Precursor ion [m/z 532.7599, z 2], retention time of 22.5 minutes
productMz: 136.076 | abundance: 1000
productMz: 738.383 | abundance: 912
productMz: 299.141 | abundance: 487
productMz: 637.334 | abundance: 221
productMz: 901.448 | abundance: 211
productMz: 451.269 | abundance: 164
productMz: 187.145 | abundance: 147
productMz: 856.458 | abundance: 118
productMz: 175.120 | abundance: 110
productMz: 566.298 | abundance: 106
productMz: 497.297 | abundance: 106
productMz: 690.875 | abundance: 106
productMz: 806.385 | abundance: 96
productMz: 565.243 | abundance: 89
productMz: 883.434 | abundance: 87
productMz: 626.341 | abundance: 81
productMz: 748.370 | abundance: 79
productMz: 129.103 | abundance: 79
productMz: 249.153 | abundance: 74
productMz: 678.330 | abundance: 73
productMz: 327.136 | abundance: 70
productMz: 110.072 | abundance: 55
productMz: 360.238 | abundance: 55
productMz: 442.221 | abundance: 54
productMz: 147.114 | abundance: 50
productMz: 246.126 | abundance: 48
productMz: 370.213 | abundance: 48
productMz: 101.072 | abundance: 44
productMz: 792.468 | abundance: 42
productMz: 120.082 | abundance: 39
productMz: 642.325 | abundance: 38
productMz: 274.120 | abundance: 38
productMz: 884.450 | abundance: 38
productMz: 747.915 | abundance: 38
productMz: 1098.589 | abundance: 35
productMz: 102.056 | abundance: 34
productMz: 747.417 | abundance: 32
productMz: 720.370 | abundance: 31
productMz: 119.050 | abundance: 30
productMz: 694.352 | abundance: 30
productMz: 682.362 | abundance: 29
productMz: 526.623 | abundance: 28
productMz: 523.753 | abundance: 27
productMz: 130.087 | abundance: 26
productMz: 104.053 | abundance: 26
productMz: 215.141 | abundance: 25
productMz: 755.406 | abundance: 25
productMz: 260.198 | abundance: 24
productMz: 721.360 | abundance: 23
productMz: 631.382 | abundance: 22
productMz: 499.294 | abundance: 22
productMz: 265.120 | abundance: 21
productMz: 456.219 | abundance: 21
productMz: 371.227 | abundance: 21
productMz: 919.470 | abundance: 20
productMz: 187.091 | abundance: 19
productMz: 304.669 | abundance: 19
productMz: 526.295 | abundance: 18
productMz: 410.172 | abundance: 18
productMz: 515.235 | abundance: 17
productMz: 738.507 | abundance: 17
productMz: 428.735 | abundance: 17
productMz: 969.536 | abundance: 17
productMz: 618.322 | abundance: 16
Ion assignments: {"136.076": "imm(Y)", "738.383": "y6", "299.141": "a2", "637.334": "y5", "901.448": "y7", "451.269": "y3", "175.120": "y1", "566.298": "y4", "883.434": "y7-H2O", "327.136": "b2", "442.221": "y7-H2O²⁺", "720.370": "y6-H2O", "523.753": "parent-H2O²⁺", "721.360": "y6-NH3", "265.120": "internal YT", "410.172": "b3-H2O"}
Assignment: YYTADYLR
Posterior probability: 99%
Could also be: -
Modifications: none
Elemental formula: C50H69N11O15
Error: +7.3 ppm
Cleavages seen: 6 of 7
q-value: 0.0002
Source protein: Dissimilatory-type sulfite reductase subunit alpha (dsrA, A0A4P6I528)
Residues: 109-116
Order not shown by the fragments: Y6-L7

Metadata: Sample conditions: material: cells; genotype: wild type; treatment: electron donor: ethanol; dose: 20 mM; medium: sulfate basal medium with cobalt and vitamin B12; time: mid-exponential phase. The protease used was trypsin. Spectra from Orbitrap Exploris 480, fragmentation method HCD.